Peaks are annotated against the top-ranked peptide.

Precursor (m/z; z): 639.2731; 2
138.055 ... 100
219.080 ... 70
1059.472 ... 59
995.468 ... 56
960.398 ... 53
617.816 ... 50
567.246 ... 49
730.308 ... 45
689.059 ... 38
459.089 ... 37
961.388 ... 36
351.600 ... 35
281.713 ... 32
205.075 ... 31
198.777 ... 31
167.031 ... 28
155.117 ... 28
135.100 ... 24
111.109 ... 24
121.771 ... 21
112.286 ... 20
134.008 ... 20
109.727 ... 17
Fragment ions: y5+ = 567.246, y6+ = 730.308, y8+ = 960.398, y9+ = 1059.472, b2+ = 219.080, y9-CH4SO+ = 995.468
Candidates: {"AM[Oxidation]VTEYGM[Oxidation]SEK": "very likely"}
Modifications: oxidation on M2 and oxidation on M8
Theoretical neutral mass: 1276.5315 Da
Precursor mass error: +0.1 ppm
Bonds covered: 4 of 10
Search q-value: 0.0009
Measured neutral mass: 1276.532 Da
Order taken from the database: A1-M2, T4-E5, G7-K11

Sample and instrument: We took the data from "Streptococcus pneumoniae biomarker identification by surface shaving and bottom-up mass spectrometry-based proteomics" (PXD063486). This sample is of Streptococcus pneumoniae origin. Digestion enzyme: trypsin.